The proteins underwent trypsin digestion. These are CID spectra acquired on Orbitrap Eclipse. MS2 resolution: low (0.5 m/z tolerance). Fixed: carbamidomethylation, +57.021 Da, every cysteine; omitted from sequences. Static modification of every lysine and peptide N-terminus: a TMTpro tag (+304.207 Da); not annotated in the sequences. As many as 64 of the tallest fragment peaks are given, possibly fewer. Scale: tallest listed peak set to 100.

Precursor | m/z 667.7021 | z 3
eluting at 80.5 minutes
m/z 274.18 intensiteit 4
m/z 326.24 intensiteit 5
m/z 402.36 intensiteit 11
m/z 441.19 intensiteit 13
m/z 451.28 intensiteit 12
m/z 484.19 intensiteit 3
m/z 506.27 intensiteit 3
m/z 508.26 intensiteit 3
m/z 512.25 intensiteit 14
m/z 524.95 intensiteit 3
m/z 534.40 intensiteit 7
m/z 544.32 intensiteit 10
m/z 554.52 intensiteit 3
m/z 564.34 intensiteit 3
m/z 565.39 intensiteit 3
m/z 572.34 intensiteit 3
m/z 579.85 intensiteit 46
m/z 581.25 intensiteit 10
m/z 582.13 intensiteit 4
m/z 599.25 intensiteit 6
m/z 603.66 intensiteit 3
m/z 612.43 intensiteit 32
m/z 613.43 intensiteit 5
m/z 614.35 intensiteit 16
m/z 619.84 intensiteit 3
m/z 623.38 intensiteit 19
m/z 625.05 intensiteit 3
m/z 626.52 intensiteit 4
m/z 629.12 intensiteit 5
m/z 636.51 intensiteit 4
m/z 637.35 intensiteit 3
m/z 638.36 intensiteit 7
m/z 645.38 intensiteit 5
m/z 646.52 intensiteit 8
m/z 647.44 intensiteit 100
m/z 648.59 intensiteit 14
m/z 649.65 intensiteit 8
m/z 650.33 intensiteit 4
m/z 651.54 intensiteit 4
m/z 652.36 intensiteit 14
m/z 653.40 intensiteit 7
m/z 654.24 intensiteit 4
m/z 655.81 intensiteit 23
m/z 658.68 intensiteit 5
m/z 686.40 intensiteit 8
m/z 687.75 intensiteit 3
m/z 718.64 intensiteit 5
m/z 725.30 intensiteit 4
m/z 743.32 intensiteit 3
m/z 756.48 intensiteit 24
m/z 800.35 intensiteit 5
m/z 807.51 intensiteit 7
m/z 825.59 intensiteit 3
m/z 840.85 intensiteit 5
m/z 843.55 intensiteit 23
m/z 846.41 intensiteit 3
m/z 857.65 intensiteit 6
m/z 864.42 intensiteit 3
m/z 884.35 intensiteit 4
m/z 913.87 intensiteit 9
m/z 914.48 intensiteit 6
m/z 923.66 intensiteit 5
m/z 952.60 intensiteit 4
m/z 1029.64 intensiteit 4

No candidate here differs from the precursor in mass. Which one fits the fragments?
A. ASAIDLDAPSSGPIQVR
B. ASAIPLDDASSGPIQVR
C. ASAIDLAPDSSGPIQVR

B, sequence ASAIPLDDASSGPIQVR.

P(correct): 99%
Interpreted peaks: 274.18: y2, 402.36: y3, 612.43: y5, 756.48: y7, 843.55: y8, 914.48: y9, 1029.64: y10, 534.40: b3, 647.44: b4, 857.65: b6, 544.32: b8 2+, 579.85: b9 2+, 623.38: b10 2+, 913.87: b16 2+, 652.36: y6-NH3, 614.35: b10-H2O 2+, 613.43: y5 isotope, 648.59: b4 isotope, 653.40: y6-NH3 isotope